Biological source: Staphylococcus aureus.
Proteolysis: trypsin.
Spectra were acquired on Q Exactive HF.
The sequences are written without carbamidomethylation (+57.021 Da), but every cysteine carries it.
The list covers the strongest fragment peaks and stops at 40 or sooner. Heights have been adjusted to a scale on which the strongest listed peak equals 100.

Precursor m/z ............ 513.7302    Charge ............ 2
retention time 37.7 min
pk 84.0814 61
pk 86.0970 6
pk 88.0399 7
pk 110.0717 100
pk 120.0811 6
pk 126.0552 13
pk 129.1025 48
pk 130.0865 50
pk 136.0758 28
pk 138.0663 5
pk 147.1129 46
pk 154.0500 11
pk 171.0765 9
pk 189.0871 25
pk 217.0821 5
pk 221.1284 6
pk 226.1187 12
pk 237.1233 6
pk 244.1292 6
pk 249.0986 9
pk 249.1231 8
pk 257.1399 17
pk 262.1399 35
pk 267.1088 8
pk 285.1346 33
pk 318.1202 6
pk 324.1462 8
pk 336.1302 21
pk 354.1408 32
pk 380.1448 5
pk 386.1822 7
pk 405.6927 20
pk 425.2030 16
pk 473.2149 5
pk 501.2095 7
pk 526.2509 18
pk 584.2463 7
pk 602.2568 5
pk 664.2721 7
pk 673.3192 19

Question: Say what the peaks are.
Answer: 147.1129: y_1, 262.1399: y_2, 425.2030: y_3, 526.2509: y_4, 673.3192: y_5, 405.6927: y_6(2+), 217.0821: b_2, 354.1408: b_3, 501.2095: b_4, 602.2568: b_5, 129.1025: y_1-18, 130.0865: y_1-17, 244.1292: y_2-18, 336.1302: b_3-18, 584.2463: b_5-18, 189.0871: a_2, 473.2149: a_4, 221.1284: int. FT-28, 249.0986: int. EH-18, 249.1231: int. FT, 257.1399: int. HF-28, 267.1088: int. EH, 285.1346: int. HF, 380.1448: int. TYD, 386.1822: int. HFT, 84.0814: immonium K-17, 88.0399: immonium D, 110.0717: immonium H, 120.0811: immonium F, 136.0758: immonium Y

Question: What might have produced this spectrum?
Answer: SEHFTYDK, 0.99

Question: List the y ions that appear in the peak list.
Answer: y1, y2, y3, y4, y5 and y6.